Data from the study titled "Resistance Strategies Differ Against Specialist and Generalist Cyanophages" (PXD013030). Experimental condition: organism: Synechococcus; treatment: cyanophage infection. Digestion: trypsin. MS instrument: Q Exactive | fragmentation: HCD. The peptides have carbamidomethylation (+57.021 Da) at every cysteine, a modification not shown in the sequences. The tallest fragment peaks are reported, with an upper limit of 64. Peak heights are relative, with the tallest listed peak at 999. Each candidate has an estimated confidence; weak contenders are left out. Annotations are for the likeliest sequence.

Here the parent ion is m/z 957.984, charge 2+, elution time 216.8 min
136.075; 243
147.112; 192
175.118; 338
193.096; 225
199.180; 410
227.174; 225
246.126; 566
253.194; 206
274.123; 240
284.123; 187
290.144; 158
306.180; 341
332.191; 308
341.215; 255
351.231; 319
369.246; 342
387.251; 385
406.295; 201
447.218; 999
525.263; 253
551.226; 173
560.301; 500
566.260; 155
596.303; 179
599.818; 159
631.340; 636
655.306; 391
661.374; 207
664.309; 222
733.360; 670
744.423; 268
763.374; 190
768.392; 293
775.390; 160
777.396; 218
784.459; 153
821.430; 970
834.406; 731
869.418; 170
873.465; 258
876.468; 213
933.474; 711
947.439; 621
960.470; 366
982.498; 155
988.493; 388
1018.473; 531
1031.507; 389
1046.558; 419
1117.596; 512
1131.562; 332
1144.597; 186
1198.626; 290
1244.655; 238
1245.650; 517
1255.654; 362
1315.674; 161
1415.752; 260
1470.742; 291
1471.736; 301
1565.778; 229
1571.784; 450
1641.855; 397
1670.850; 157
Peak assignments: 175.118 y1, 246.126 a2, 274.123 b2, 284.123 internal PEG, 525.263 internal PEGLQ, 596.303 internal PEGLQA, 733.360 y6, 821.430 y15^2, 834.406 y7, 869.418 b8, 933.474 y8, 982.498 b9, 1046.558 y9, 1117.596 y10, 1245.650 y11, 1415.752 y13, 1641.855 y15
Putative peptide: CLPEGLQAIVTPSSWTR
Estimated confidence: 99%
Next best: -
Elemental formula: C84H135N23O26S | Monoisotopic mass: 1913.9669 Da | Share of listed intensity explained: 34% | Bond coverage: 9 of 16